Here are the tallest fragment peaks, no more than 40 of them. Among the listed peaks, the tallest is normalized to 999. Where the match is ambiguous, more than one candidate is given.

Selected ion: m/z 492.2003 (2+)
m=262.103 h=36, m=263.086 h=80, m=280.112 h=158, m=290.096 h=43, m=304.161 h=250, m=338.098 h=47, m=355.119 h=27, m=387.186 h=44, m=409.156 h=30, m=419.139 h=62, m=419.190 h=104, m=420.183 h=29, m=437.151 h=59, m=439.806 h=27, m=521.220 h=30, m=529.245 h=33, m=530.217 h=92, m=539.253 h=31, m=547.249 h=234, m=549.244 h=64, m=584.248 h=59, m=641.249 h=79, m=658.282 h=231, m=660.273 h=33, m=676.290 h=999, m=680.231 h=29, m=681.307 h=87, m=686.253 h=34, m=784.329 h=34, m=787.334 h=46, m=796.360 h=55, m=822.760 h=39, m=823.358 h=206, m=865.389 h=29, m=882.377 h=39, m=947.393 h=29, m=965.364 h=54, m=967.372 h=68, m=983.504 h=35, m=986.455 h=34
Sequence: C(+57.02)FEQDER 99%
Modifications: carbamidomethylation on C1
Share of listed intensity explained: 68%
Order taken from the database: E6-R7
Peak identities: a2 (280.11) | b2-H2O (290.10) | y2 (304.16) | a3 (409.16) | b3-H2O (419.14) | y3 (419.19) | b3 (437.15) | y4-H2O (529.25) | y4-NH3 (530.22) | y4 (547.25) | y5-H2O (658.28) | y5 (676.29) | b5 (680.23) | y6 (823.36)

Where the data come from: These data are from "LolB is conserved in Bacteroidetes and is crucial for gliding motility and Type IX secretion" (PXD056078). Organism: Flavobacterium johnsoniae. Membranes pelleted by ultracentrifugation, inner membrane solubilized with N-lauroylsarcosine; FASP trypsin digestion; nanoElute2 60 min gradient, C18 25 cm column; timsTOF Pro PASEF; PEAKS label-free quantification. The proteins were cleaved with trypsin. Which instrument? timsTOF Pro.